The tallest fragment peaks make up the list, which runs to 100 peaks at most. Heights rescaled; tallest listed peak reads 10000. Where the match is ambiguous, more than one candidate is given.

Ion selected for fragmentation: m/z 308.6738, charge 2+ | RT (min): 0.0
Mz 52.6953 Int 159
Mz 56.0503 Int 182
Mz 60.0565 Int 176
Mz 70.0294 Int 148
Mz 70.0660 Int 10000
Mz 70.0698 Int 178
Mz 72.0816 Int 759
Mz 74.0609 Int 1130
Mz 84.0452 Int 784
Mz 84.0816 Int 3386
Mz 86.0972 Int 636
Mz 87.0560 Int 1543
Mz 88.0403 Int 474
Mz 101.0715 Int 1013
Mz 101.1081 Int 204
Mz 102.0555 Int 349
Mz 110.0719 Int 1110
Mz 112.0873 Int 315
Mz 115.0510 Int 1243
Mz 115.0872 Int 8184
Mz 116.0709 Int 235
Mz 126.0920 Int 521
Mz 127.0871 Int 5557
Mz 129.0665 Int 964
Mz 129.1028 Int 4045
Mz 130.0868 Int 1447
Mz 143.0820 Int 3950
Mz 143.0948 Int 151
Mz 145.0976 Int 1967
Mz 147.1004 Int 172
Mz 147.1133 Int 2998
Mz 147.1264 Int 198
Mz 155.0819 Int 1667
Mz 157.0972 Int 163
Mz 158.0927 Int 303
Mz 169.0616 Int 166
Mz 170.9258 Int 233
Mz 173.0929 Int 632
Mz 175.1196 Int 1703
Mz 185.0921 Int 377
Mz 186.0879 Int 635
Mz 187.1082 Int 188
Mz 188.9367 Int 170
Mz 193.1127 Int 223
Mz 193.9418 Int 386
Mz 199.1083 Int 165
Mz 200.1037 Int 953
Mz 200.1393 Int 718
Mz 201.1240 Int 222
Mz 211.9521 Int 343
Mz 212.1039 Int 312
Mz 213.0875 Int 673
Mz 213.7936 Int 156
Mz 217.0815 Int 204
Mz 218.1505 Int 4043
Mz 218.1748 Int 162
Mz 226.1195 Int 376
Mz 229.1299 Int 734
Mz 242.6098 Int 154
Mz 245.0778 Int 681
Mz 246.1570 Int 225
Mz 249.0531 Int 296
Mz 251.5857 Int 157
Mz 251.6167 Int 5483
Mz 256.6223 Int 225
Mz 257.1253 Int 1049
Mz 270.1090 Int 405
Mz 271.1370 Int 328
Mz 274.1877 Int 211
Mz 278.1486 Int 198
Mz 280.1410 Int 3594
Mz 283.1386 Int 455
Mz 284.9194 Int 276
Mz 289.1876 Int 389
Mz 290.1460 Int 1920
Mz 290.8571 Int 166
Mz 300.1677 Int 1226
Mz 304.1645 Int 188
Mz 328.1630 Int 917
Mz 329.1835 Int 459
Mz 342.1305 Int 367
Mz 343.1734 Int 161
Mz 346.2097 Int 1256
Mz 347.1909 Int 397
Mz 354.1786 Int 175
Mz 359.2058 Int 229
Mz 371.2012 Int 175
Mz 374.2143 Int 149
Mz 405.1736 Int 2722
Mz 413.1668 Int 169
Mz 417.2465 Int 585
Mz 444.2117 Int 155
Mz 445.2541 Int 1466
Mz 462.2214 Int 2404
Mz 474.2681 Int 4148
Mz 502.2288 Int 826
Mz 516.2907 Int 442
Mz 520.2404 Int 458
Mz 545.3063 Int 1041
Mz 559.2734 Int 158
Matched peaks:
147.1133	y1
218.1505	y2
289.1876	y3
346.2097	y4
417.2465	y5
474.2681	y6
545.3063	y7
143.0820	b2
200.1037	b3
328.1630	b5
129.1028	y1-H2O
130.0868	y1-NH3
200.1393	y2-H2O
201.1240	y2-NH3
329.1835	y4-NH3
115.0872	a2
300.1677	a5
186.0879	internal GAG
257.1253	internal AGAG
84.0816	K-NH3 immonium
101.1081	K immonium
ID: AAGAGAAK [0.99]
Modified residues: none | Elemental formula: C25H45N9O9 | Calculated monoisotopic mass: 615.3340 Da | Precursor error: -1.6 ppm | Explained intensity: 39% | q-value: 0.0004 | Protein: Histone H1.5 (H1-5, P16401) | Position in protein: 28-35 | Taxon: Homo sapiens

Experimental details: Organism of origin: Homo sapiens. Sample conditions: treatment: vehicle (DMSO); time: 7 h; method: label-free. The enzyme used for digestion was trypsin. Fragmentation | HCD.